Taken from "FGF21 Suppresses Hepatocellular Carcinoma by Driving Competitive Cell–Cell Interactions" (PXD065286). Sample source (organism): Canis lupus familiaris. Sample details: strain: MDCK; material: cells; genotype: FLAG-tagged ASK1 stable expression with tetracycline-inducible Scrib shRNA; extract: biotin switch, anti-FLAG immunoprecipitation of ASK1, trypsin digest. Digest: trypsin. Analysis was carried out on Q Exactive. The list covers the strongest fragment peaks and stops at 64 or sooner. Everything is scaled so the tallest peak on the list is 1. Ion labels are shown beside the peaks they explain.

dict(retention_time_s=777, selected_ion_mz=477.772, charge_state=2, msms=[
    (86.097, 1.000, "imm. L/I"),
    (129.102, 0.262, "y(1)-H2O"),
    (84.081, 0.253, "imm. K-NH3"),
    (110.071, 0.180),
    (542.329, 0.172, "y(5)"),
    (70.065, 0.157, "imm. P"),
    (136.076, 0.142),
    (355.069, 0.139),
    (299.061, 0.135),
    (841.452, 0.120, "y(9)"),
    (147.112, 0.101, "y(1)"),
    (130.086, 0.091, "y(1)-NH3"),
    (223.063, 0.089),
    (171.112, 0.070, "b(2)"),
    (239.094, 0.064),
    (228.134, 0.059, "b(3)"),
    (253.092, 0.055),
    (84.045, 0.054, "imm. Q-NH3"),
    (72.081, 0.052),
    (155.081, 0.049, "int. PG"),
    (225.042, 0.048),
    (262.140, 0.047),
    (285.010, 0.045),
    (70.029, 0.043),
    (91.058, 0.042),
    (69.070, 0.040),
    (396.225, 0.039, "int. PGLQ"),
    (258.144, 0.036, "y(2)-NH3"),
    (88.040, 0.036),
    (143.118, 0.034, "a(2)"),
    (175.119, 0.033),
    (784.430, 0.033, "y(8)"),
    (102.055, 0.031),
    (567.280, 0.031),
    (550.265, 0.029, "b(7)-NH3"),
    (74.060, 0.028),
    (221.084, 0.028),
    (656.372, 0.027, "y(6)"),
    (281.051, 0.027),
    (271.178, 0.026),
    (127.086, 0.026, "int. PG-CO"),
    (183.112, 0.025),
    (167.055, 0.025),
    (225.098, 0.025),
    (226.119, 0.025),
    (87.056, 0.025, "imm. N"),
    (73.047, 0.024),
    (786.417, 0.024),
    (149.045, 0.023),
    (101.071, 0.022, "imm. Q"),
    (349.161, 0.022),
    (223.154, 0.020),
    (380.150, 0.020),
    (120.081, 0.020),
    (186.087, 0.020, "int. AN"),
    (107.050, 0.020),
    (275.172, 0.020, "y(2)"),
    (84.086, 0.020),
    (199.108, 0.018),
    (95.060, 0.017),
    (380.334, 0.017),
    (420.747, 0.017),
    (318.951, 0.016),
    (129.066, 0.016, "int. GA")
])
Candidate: IGGANPGLQK
Conf.: confident, 99%
Elemental formula: C41H71N13O13
Matched intensity: 61%
Source protein: Carbonic anhydrase (CA2, A0A8C0MM32)
Position in protein: 187-196
Taxon: Canis lupus